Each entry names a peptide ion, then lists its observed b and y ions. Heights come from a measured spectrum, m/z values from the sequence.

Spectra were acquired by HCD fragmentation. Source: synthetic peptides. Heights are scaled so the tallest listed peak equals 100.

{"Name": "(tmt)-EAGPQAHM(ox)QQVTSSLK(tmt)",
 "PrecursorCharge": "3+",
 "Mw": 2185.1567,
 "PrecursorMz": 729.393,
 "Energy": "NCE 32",
 "peaks": [[359.213, 9, "b1"], [376.276, 27, "y1"], [430.250, 7, "b2"], [460.743, 52, "b7++"], [487.271, 11, "b3"], [489.360, 14, "y2"], [534.261, 36, "b8++"], [576.392, 23, "y3"], [598.290, 25, "b9++"], [633.850, 2, "y9++"], [662.319, 48, "b10++"], [663.424, 39, "y4"], [702.379, 46, "y10++"], [711.854, 29, "b11++"], [712.383, 45, "b5"], [737.898, 2, "y11++"], [762.377, 4, "b12++"], [764.472, 100, "y5"], [783.420, 59, "b6"], [805.893, 2, "b13++"], [863.540, 45, "y6"], [914.483, 2, "y15++"], [920.479, 21, "b7"], [991.599, 23, "y7"], [1067.514, 2, "b8"], [1119.657, 23, "y8"], [1266.693, 5, "y9"]]}

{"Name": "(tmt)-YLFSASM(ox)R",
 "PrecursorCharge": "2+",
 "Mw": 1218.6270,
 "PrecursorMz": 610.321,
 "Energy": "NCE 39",
 "peaks": [[175.119, 100, "y1"], [322.154, 2, "y2"], [393.234, 96, "b1"], [506.318, 66, "b2"], [567.255, 3, "y5"], [653.386, 43, "b3"], [714.324, 3, "y6"], [740.418, 41, "b4"], [811.455, 33, "b5"], [827.408, 4, "y7"], [898.487, 27, "b6"], [1045.523, 2, "b7"]]}

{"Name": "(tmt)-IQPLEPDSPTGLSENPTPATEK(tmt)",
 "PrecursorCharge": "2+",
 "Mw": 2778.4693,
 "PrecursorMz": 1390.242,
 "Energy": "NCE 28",
 "peaks": [[343.254, 12, "b1"], [376.276, 25, "y1"], [471.313, 50, "b2"], [681.450, 12, "b4"], [774.456, 50, "y5"], [810.492, 100, "b5"], [972.556, 38, "y7"], [1022.572, 75, "b7"], [1086.599, 12, "y8"], [1109.604, 12, "b8"], [1155.089, 25, "y20++"], [1219.118, 12, "y21++"], [1302.674, 12, "y10"], [1757.912, 12, "y15"]]}

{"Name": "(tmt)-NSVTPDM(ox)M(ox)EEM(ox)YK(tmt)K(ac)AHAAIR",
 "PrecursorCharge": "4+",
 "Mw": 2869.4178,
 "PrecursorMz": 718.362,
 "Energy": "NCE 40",
 "peaks": [[175.119, 28, "y1"], [284.172, 7, "y5++"], [288.203, 4, "y2"], [344.213, 18, "b1"], [359.240, 11, "y3"], [430.277, 26, "y4"], [431.245, 83, "b2"], [530.314, 80, "b3"], [567.336, 25, "y5"], [583.372, 13, "y8++"], [631.361, 100, "b4"], [638.373, 18, "y6"], [664.904, 16, "y9++"], [738.421, 4, "y10++"], [802.943, 3, "y11++"], [808.479, 15, "y7"], [843.441, 34, "b6"], [867.464, 2, "y12++"], [990.476, 3, "b7"]]}

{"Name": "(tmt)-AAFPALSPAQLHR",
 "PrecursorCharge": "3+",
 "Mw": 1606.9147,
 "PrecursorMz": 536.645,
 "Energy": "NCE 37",
 "peaks": [[175.119, 16, "y1"], [301.207, 6, "b1"], [312.178, 7, "y2"], [312.682, 2, "y5++"], [361.209, 23, "y6++"], [372.244, 25, "b2"], [404.725, 5, "y7++"], [425.262, 9, "y3"], [519.313, 100, "b3"], [553.320, 16, "y4"], [616.366, 7, "b4"], [624.358, 24, "y5"], [687.403, 87, "b5"], [721.410, 66, "y6"], [800.487, 10, "b6"], [808.442, 32, "y7"], [887.519, 5, "b7"], [921.526, 10, "y8"], [992.564, 3, "y9"]]}

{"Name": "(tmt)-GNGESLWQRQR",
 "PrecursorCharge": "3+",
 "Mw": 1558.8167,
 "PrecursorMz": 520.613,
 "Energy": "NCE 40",
 "peaks": [[175.119, 100, "y1"], [287.192, 9, "b1"], [303.178, 22, "y2"], [387.212, 7, "y5++"], [401.235, 15, "b2"], [443.754, 4, "y6++"], [458.256, 41, "b3"], [487.270, 24, "y7++"], [580.302, 10, "y9++"], [587.299, 66, "b4"], [629.331, 12, "b9++"], [637.323, 8, "y10++"], [674.331, 85, "b5"], [773.417, 10, "y5"], [787.415, 30, "b6"], [973.494, 9, "b7"], [1159.597, 4, "y9"]]}

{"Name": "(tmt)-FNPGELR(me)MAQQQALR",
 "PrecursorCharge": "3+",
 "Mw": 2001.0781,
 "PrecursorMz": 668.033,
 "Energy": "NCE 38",
 "peaks": [[175.119, 100, "y1"], [288.203, 8, "y2"], [359.240, 9, "y3"], [377.239, 28, "b1"], [487.299, 9, "y4"], [491.282, 67, "b2"], [529.303, 16, "b7++"], [588.334, 5, "b3"], [614.851, 81, "y10++"], [615.357, 100, "y5"], [630.342, 6, "b9++"], [645.356, 23, "b4"], [694.371, 16, "b10++"], [743.416, 25, "y6"], [756.409, 18, "y13++"], [758.401, 12, "b11++"], [774.398, 67, "b5"], [813.431, 16, "y14++"], [814.453, 24, "y7"], [822.430, 17, "b12++"], [857.948, 21, "b13++"], [887.482, 35, "b6"], [914.490, 13, "b14++"], [945.493, 16, "y8"]]}

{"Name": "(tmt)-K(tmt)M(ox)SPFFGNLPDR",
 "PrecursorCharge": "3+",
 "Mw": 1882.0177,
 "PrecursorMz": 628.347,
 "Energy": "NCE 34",
 "peaks": [[175.119, 100, "y1"], [294.218, 18, "b1++"], [367.735, 8, "b2++"], [387.199, 20, "y3"], [411.251, 27, "b3++"], [500.283, 6, "y4"], [531.772, 6, "y9++"], [533.312, 22, "b5++"], [587.428, 4, "b1"], [614.326, 8, "y5"], [635.357, 13, "b7++"], [671.347, 28, "y6"], [692.378, 52, "b8++"], [748.920, 19, "b9++"], [818.416, 27, "y7"], [854.960, 16, "b11++"], [965.484, 8, "y8"], [1062.537, 31, "y9"], [1149.569, 6, "y10"]]}

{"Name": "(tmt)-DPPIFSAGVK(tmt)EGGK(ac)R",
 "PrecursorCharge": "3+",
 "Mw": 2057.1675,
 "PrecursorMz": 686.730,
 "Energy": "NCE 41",
 "peaks": [[175.119, 20, "y1"], [345.197, 100, "b1"], [442.250, 25, "b2"], [459.267, 20, "y4"], [522.822, 2, "y7++"], [539.303, 3, "b3"], [551.333, 4, "y8++"], [586.851, 4, "y9++"], [588.310, 6, "y5"], [630.367, 5, "y10++"], [652.387, 19, "b4"], [703.901, 8, "y11++"], [735.940, 2, "b10++"], [760.443, 4, "y12++"], [799.455, 6, "b5"], [800.461, 7, "b11++"], [808.970, 18, "y13++"], [857.482, 21, "b13++"], [945.568, 5, "y6"], [1014.546, 3, "b8"], [1101.658, 6, "y8"], [1172.695, 4, "y9"], [1259.727, 6, "y10"], [1406.795, 5, "y11"], [1616.932, 4, "y13"]]}

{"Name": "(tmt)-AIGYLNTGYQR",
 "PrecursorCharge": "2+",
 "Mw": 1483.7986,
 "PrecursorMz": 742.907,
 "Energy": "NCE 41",
 "peaks": [[175.119, 66, "y1"], [301.207, 100, "b1"], [303.178, 9, "y2"], [414.291, 31, "b2"], [466.241, 5, "y3"], [471.313, 53, "b3"], [523.262, 14, "y4"], [624.310, 16, "y5"], [634.376, 76, "b4"], [738.353, 9, "y6"], [747.460, 37, "b5"], [851.437, 9, "y7"], [861.503, 21, "b6"], [962.551, 7, "b7"], [1014.500, 7, "y8"], [1019.572, 11, "b8"], [1071.522, 29, "y9"], [1182.636, 2, "b9"], [1184.606, 15, "y10"]]}

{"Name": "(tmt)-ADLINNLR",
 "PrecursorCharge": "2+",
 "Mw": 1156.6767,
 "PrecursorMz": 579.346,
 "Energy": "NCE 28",
 "peaks": [[175.119, 65, "y1"], [288.203, 9, "y2"], [301.207, 24, "b1"], [402.246, 4, "y3"], [416.234, 100, "b2"], [516.289, 7, "y4"], [529.318, 28, "b3"], [629.373, 10, "y5"], [642.402, 39, "b4"], [742.457, 77, "y6"], [756.445, 25, "b5"], [857.484, 19, "y7"], [870.488, 30, "b6"], [983.572, 23, "b7"]]}